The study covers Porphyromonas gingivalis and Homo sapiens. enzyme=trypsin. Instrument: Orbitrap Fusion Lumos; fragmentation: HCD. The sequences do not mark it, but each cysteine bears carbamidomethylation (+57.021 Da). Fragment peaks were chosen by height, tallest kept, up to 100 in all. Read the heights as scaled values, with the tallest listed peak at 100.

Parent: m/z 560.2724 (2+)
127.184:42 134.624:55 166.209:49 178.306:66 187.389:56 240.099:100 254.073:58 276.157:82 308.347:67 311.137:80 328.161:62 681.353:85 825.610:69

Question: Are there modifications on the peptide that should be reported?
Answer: Modified: yes (cyclisation to pyroglutamate on the N-terminus).

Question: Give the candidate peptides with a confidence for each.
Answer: (-17.03)-QQAQYLEEK (confident)

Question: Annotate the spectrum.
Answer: 240.099 b2, 276.157 y2, 311.137 b3, 328.161 internal-QAQ, 681.353 y5

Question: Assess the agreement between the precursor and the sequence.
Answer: By calculation the m/z is 560.2695, which means an error of +5.2 ppm.

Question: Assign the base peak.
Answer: m/z 240.099, ion b2, the first 2 residues (QQ), charge 1+.

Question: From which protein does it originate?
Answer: A-kinase anchor protein 13 (AKAP13, Q12802, Homo sapiens), residues 2590 to 2598.

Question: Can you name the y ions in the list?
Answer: y2 and y5.